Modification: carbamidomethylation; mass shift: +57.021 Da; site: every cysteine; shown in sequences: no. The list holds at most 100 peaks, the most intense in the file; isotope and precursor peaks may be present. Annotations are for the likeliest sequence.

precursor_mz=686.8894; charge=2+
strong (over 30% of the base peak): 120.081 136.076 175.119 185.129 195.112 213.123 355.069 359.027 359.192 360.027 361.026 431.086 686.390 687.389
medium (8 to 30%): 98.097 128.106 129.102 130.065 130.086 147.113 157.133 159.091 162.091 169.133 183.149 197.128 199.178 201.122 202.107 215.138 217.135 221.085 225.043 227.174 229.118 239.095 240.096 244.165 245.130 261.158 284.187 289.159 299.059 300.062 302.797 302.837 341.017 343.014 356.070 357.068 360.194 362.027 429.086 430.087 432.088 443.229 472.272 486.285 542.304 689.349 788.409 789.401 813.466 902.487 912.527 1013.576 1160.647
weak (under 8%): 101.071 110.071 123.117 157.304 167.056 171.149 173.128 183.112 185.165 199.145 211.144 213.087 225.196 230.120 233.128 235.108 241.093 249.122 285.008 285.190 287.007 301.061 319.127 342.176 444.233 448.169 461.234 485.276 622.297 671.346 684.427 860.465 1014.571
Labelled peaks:
mz,ion
98.097,a1
120.081,imm. F
129.102,y1-H2O
130.086,y1-NH3
147.113,y1
185.129,a2
195.112,b2-H2O
213.123,b2
342.176,b3-H2O
359.192,y3
360.194,y3 iso1
443.229,b4-H2O
444.233,b4-H2O iso1
461.234,b4
472.272,y4
542.304,b5-H2O
671.346,b6-H2O
684.427,y6
689.349,b6
788.409,b7
813.466,y7
912.527,y8
1013.576,y9
1014.571,y9 iso1
1160.647,y10
Top candidate: [+26.0157]-VSFTVEVLLPDK (fairly high)
Monoisotopic mass: 1371.7650 Da
Explained intensity: 32%
Backbone bonds with an ion: 9 of 11
From protein: SEC14-like protein 2 (Sec14l2, Q99J08)
Residues: 377-388
Residues the ladder does not order: V1-S2, P10-D11

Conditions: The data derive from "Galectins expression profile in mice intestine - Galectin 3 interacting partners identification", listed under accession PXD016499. The sample under study is from Mus musculus. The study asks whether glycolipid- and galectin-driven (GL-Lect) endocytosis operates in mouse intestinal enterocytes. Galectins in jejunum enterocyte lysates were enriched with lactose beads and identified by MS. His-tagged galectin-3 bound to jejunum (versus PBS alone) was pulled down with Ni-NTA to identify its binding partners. Proteins were cut into peptides with trypsin. The data were collected using HCD fragmentation.